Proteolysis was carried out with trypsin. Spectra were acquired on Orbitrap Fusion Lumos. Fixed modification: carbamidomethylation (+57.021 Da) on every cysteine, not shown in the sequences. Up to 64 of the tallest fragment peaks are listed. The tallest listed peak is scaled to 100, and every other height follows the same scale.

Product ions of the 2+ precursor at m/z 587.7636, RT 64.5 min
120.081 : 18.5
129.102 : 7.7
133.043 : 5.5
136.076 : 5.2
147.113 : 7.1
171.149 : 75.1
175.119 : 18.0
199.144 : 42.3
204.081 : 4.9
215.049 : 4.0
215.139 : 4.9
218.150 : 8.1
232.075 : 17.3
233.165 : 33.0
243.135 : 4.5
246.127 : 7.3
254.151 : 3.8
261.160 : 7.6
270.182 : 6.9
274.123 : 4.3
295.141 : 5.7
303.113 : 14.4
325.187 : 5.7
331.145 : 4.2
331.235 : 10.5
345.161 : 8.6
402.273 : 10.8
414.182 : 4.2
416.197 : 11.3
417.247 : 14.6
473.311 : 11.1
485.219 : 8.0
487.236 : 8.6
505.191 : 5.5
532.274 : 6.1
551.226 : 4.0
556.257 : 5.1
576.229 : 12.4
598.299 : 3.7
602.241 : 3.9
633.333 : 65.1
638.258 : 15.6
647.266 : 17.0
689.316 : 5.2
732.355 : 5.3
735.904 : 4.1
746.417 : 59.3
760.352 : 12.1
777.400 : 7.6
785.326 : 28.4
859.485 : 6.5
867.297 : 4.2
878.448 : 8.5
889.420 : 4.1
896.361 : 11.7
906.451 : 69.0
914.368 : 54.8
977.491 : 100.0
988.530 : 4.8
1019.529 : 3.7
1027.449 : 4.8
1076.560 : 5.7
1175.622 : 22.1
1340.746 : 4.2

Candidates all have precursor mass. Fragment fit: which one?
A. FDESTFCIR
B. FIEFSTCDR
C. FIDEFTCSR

B = FIEFSTCDR. b and y ion matches: 2 for A, 7 for B and 4 for C.

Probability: 0.99
What each peak is:
175.119	y(1)
551.226	y(4)
638.258	y(5)
785.326	y(6)
914.368	y(7)
1027.449	y(8)
261.160	b(2)
896.361	y(7)-H2O
233.165	a(2)
120.081	imm F
133.043	imm C(cam)
Further peaks fit a co-eluting peptide: VVACICAALAK/2 at m/z 588.32, with y(1) 147.113, b(2) 199.144, y(2) 218.150, b(3) 270.182, y(3) 331.235, y(4) 402.273, y(5) 473.311, y(8) 906.451, y(9) 977.491, y(10) 1076.560